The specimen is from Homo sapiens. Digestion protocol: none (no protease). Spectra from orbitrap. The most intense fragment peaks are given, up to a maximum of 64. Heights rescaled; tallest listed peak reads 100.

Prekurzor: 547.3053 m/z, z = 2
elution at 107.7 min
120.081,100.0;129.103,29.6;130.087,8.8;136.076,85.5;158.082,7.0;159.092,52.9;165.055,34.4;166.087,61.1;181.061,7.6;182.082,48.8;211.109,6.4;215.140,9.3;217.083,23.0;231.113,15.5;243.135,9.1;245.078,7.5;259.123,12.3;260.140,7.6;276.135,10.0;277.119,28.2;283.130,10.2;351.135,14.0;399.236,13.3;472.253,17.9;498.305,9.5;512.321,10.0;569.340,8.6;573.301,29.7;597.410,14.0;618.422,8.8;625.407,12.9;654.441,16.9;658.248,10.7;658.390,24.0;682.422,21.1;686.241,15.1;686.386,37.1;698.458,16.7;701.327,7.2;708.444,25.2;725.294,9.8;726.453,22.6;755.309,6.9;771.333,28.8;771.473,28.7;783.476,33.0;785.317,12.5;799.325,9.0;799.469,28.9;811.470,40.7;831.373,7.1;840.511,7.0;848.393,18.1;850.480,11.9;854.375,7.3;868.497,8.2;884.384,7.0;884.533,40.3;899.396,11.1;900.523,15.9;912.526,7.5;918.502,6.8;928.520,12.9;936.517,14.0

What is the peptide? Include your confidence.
{"IERLITWY": "99%"}

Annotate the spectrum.
Imm-Y (136.076), Imm-W (159.092), y1 (182.082), a2 (215.140), b2 (243.135), b3 (399.236), b4 (512.321), a5 (597.410), b5 (625.407), a6 (698.458), b6-H2O (708.444), b6 (726.453), a7 (884.533), b7 (912.526)

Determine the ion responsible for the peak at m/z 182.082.
m/z 182.082: y1, the last residue (Y), charge 1+.

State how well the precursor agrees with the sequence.
Taking 547.3057 as the calculated m/z, the error equals -0.7 ppm.

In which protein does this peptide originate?
Phosphatidylinositol 4-kinase alpha (PI4KA, P42356), residues 1500 to 1507.

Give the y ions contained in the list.
y1.